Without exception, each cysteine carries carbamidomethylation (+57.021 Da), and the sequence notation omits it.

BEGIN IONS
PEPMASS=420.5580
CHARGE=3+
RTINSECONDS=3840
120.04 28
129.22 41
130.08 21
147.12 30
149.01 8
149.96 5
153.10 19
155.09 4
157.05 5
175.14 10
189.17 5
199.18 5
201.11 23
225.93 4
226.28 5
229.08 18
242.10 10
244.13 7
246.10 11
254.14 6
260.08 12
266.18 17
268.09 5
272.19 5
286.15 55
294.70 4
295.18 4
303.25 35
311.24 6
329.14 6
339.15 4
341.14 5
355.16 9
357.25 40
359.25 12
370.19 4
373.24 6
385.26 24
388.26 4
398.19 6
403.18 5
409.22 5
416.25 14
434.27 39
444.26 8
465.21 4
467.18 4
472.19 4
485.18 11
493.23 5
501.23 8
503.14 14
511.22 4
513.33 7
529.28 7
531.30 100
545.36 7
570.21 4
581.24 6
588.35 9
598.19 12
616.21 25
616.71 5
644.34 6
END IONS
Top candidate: DKDGSLLPMGVK (confidence 0.99)
Chemical formula: C54H94N14O18S; Theoretical neutral mass: 1258.6591 Da; Error: -5.5 ppm; Backbone bonds with an ion: 9 of 11; From protein: 10 kDa chaperonin (AB1Y20_008404, A0AB34IQD4); Protein positions: 52-63; Taxon: Prymnesium parvum; Residues the ladder does not order: D1-K2, G4-S5
Peak assignments:
* 147.12 = y1
* 246.10 = y2
* 303.25 = y3
* 434.27 = y4
* 531.30 = y5
* 266.18 = y5++
* 644.34 = y6
* 244.13 = b2
* 359.25 = b3
* 503.14 = b5
* 616.21 = b6
* 129.22 = y1-H2O
* 229.08 = y2-NH3
* 286.15 = y3-NH3
* 398.19 = b4-H2O
* 485.18 = b5-H2O
* 416.25 = b4 or y4-H2O

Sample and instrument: Organism: Prymnesium parvum. Conditions of this sample: strain: 12B1; material: lyophilized cell pellet; extract: tryptic peptides (urea/SDS lysate). Enzyme: trypsin. The peptide ions were fragmented by HCD; the mass spectrometer was Orbitrap Fusion. Fragment m/z values are accurate only to about 0.5.